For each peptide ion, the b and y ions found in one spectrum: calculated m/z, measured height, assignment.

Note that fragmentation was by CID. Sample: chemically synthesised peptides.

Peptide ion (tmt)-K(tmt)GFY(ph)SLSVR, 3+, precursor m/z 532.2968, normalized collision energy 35
175.119	43	y1
274.187	23	y2
281.171	11	y5++
294.218	60	b1++
322.728	45	b2++
361.219	21	y3
396.263	24	b3++
402.686	2	y6++
474.303	7	y4
476.220	2	y7++
504.731	30	y8++
517.777	24	b4++
561.336	52	y5
587.428	9	b1
617.836	49	b6++
644.450	3	b2
661.352	66	b7++
710.886	100	b8++
791.518	1	b3
804.365	11	y6
951.434	15	y7
1008.455	35	y8

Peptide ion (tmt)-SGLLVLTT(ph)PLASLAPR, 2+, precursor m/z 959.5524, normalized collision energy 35
317.202	2	b1
343.209	3	y3
374.224	3	b2
456.293	2	y4
487.308	14	b3
543.325	9	y5
600.392	22	b4
614.362	6	y6
699.460	30	b5
716.402	1	y13++
727.446	1	y7
772.944	1	y14++
812.544	29	b6
824.499	100	y8
913.592	9	b7
1005.513	1	y9
1106.561	5	y10
1219.645	8	y11
1304.743	2	b10
1318.713	5	y12
1375.780	4	b11
1431.797	2	y13
1646.933	3	b14

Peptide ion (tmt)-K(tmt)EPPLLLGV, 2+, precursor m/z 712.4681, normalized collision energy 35
455.792	1	b4++
512.334	30	b5++
568.876	100	b6++
587.428	8	b1
611.413	7	y6
625.418	99	b7++
653.929	45	b8++
716.471	6	b2
1023.660	5	b5
1136.744	6	b6

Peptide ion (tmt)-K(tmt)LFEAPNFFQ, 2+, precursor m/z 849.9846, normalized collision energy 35
294.145	3	y2
441.213	1	y3
524.334	14	b5++
572.860	6	b6++
587.428	8	b1
629.882	59	b7++
652.309	23	y5
700.512	9	b2
703.416	100	b8++
723.346	13	y6
776.950	80	b9++
976.623	33	b4
999.457	2	y8
1047.660	58	b5
1112.541	1	y9
1258.756	5	b7
1405.824	8	b8
1552.893	3	b9

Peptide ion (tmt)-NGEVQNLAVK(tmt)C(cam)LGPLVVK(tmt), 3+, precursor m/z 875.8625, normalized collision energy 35
344.213	7	b1
376.276	47	y1
401.235	6	b2
475.344	32	y2
477.831	1	y7++
530.277	37	b3
574.413	22	y3
629.346	20	b4
687.497	9	y4
736.475	30	y9++
756.451	84	b10++
757.404	35	b5
784.549	63	y5
786.010	54	y10++
821.528	41	y11++
836.466	75	b11++
841.571	97	y6
878.070	3	y12++
893.008	55	b12++
921.519	100	b13++
935.092	20	y13++
954.655	24	y7
970.045	6	b14++
984.531	24	b7
999.121	15	y14++
1026.587	35	b15++
1048.655	32	y15++
1055.568	34	b8
1076.122	58	b16++
1113.176	8	y16++
1114.686	28	y8
1125.656	41	b17++
1141.687	24	y17++
1154.637	25	b9
1471.943	10	y9
1511.895	3	b10
1571.012	3	y10
1642.049	1	y11
1842.031	2	b13